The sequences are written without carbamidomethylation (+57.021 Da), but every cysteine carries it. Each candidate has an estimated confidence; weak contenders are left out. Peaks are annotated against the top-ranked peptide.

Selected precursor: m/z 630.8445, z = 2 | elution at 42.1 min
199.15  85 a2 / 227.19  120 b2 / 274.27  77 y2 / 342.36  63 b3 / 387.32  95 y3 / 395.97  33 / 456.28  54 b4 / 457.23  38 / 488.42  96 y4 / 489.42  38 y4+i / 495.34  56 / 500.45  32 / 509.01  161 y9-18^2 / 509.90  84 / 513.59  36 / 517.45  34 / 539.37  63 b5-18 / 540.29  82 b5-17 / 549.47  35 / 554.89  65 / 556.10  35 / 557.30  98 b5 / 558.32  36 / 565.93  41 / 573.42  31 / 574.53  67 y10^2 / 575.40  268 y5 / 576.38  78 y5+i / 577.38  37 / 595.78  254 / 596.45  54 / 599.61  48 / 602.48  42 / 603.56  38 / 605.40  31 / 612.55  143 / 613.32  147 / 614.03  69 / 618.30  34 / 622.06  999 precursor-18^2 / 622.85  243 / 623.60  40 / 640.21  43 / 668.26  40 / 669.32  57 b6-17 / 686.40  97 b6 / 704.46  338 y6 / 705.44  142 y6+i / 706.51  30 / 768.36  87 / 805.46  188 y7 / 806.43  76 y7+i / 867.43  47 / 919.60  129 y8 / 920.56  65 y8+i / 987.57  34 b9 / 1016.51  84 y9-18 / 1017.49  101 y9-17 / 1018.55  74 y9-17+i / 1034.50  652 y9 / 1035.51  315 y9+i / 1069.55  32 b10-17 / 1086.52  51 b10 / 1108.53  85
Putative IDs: {"LLDNTESTLVR": 0.99}
PTMs: none; Elemental formula: C53H93N15O20; Calculated monoisotopic mass: 1259.6721 Da; Bond coverage: 10 of 10; Source protein: Laminin subunit alpha-5 (Lama5, F1MAN8)

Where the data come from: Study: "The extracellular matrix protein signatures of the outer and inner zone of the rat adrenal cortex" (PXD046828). organism=Rattus norvegicus. Sample conditions: strain: Sprague-Dawley; extract: decellularized extracellular matrix; sex: female. Proteins were subjected to digestion with trypsin. The instrument was LTQ Orbitrap Velos, and the fragmentation method was CID. MS2 resolution: low (0.5 m/z tolerance).